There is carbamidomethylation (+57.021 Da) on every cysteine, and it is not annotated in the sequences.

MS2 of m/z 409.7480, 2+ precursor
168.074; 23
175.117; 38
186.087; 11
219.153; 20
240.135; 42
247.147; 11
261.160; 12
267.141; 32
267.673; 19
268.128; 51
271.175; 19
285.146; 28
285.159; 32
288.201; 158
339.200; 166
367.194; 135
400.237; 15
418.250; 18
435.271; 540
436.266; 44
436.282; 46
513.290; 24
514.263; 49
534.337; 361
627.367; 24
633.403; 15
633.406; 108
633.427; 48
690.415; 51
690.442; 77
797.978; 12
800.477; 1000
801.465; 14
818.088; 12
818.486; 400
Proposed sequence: QGVVFLR [near certain, 99%]
PTMs: none
Calculated monoisotopic mass: 817.4810 Da
Mass error: +0.5 ppm
Explained intensity: 56%
Cleavages seen: 5 of 6
Protein: Phospholipid-transporting ATPase (D915_003015, A0A4E0S190)
Protein positions: 1764-1770
Protein's organism: Fasciola hepatica
Stretches of unproven order: Q1-G2
Marked peaks:
| m/z | ion |
|---|---|
| 168.07 | b2-H2O |
| 175.12 | y1 |
| 186.09 | b2 |
| 261.16 | int. FL |
| 267.14 | b3-H2O |
| 267.67 | y4++ |
| 268.13 | b3-NH3 |
| 271.18 | y2-NH3 |
| 285.16 | b3 |
| 288.20 | y2 |
| 367.19 | b4-NH3 |
| 418.25 | y3-NH3 |
| 435.27 | y3 |
| 513.29 | b5-H2O |
| 514.26 | b5-NH3 |
| 534.34 | y4 |
| 633.41 | y5 |
| 818.49 | precursor |

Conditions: Species: Fasciola hepatica. Experimental condition: material: extracellular vesicles from excretory-secretory products; time: adult stage, 5 h culture; extract: gravity flow dialysis isolation. For digestion, trypsin was used.